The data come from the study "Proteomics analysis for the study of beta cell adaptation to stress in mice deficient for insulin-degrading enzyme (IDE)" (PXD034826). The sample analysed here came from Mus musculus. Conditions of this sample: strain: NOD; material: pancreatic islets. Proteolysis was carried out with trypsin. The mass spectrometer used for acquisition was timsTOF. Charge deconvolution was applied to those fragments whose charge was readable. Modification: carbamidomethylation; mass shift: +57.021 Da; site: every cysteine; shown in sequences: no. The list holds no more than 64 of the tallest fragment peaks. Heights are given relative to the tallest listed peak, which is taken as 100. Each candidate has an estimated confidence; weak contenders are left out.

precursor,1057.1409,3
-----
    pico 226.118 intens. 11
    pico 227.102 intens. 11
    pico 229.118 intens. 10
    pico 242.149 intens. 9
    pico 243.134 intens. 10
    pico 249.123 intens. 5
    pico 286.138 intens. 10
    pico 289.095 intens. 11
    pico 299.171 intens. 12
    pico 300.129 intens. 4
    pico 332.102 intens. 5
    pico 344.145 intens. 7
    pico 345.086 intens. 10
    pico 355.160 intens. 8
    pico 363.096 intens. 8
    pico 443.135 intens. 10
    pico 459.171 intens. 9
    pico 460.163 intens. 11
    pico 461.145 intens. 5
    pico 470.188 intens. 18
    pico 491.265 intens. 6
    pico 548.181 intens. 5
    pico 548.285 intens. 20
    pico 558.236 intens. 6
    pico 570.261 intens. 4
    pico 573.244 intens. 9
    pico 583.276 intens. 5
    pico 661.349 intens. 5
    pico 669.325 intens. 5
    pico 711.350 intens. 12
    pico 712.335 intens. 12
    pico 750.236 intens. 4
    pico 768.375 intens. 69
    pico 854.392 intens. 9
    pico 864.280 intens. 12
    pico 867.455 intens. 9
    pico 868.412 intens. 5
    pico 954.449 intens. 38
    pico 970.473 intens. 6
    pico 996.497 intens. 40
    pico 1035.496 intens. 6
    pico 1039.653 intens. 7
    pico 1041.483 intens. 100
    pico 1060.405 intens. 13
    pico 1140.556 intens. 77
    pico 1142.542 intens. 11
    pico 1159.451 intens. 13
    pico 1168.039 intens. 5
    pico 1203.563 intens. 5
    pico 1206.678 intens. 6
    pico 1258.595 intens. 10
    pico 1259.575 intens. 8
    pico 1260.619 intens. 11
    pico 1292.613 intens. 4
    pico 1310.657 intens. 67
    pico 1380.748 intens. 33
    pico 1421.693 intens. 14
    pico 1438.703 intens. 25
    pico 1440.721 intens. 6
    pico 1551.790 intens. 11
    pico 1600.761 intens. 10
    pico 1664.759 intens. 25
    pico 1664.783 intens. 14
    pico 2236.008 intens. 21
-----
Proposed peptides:
1. DSCQGDSGGPVVCNGQLQGIVSWGYGCALK [99%]
Theoretical neutral mass: 3168.4063 Da
Error: -1.7 ppm
Matched intensity: 58%
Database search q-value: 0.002
Precursor neutral mass: 3168.401 Da
Stretches of unproven order: D1-C3, Q4-G5, D6-S7, P10-V11, C13-Q16, G19-I20, C27-K30
Peak annotations:
-----
    pico 226.118 intens. 11 <?>
    pico 227.102 intens. 11 <?>
    pico 229.118 intens. 10 <?>
    pico 242.149 intens. 9 <internal QL>
    pico 243.134 intens. 10 <?>
    pico 249.123 intens. 5 <?>
    pico 286.138 intens. 10 <?>
    pico 289.095 intens. 11 <internal CQ>
    pico 299.171 intens. 12 <internal GQL>
    pico 300.129 intens. 4 <internal NGQ>
    pico 332.102 intens. 5 <internal CNG>
    pico 344.145 intens. 7 <?>
    pico 345.086 intens. 10 <b3-H2O+>
    pico 355.160 intens. 8 <?>
    pico 363.096 intens. 8 <b3+>
    pico 443.135 intens. 10 <?>
    pico 459.171 intens. 9 <?>
    pico 460.163 intens. 11 <internal CNGQ>
    pico 461.145 intens. 5 <internal CQGD>
    pico 470.188 intens. 18 <?>
    pico 491.265 intens. 6 <y4+>
    pico 548.181 intens. 5 <b5+>
    pico 548.285 intens. 20 <y5+>
    pico 558.236 intens. 6 <?>
    pico 570.261 intens. 4 <?>
    pico 573.244 intens. 9 <?>
    pico 583.276 intens. 5 <?>
    pico 661.349 intens. 5 <?>
    pico 669.325 intens. 5 <?>
    pico 711.350 intens. 12 <y6+>
    pico 712.335 intens. 12 <?>
    pico 750.236 intens. 4 <b7+>
    pico 768.375 intens. 69 <y7+>
    pico 854.392 intens. 9 <?>
    pico 864.280 intens. 12 <b9+>
    pico 867.455 intens. 9 <?>
    pico 868.412 intens. 5 <?>
    pico 954.449 intens. 38 <y8+>
    pico 970.473 intens. 6 <?>
    pico 996.497 intens. 40 <?>
    pico 1035.496 intens. 6 <?>
    pico 1039.653 intens. 7 <?>
    pico 1041.483 intens. 100 <y9+>
    pico 1060.405 intens. 13 <b11+>
    pico 1140.556 intens. 77 <y10+>
    pico 1142.542 intens. 11 <?>
    pico 1159.451 intens. 13 <b12+>
    pico 1168.039 intens. 5 <?>
    pico 1203.563 intens. 5 <?>
    pico 1206.678 intens. 6 <?>
    pico 1258.595 intens. 10 <?>
    pico 1259.575 intens. 8 <?>
    pico 1260.619 intens. 11 <?>
    pico 1292.613 intens. 4 <?>
    pico 1310.657 intens. 67 <y12+>
    pico 1380.748 intens. 33 <?>
    pico 1421.693 intens. 14 <y13-NH3+>
    pico 1438.703 intens. 25 <y13+>
    pico 1440.721 intens. 6 <?>
    pico 1551.790 intens. 11 <y14+>
    pico 1600.761 intens. 10 <?>
    pico 1664.759 intens. 25 <?>
    pico 1664.783 intens. 14 <?>
    pico 2236.008 intens. 21 <?>
-----